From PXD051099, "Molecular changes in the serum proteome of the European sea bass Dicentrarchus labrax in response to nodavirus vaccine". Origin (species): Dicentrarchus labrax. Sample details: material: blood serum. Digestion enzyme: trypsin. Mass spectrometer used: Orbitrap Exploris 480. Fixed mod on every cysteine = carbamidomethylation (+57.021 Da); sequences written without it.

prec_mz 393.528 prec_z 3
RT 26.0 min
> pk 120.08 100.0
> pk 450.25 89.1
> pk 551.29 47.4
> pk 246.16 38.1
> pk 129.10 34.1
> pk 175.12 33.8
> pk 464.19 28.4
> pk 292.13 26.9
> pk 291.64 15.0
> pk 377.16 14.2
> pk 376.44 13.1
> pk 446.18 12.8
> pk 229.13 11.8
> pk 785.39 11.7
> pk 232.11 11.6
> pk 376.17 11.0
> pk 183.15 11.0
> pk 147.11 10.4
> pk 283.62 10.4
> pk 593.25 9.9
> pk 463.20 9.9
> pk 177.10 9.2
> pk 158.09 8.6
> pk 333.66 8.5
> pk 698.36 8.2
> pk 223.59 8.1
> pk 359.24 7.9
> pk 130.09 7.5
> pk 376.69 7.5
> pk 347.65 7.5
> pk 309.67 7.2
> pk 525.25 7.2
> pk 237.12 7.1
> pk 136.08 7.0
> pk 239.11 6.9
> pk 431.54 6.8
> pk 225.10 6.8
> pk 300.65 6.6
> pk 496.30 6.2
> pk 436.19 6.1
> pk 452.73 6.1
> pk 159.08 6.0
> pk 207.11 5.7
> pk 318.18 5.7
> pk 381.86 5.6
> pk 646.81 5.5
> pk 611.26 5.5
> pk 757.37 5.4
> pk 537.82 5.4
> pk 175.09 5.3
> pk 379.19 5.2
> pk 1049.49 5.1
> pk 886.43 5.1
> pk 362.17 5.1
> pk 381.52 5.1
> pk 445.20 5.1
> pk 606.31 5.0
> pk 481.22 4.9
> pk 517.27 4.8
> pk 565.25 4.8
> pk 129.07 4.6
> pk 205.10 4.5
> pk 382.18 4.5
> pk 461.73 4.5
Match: QQHSFTGFAR
Posterior probability: 0.99
Calculated monoisotopic mass: 1177.5629 Da | Matched intensity: 59% | Bond coverage: 7 of 9 | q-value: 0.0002 | Taxon: Dicentrarchus labrax | Neutral mass: 1177.562 Da
Interpreted peaks: immonium F at 120.08; y1-NH3 at 158.09; int. TG at 159.08; y1 at 175.12; int. GF-CO at 177.10; int. GF at 205.10; int. HS at 225.10; a2 at 229.13; b4-H2O++ at 232.11; b2-H2O at 239.11; y2 at 246.16; b3-H2O at 376.17; b3-NH3 at 377.16; y4 at 450.25; y8-H2O++ at 452.73; y8++ at 461.73; b4-H2O at 463.20; b4-NH3 at 464.19; b4 at 481.22; y5 at 551.29; b5-NH3 at 611.26; y6 at 698.36; y7 at 785.39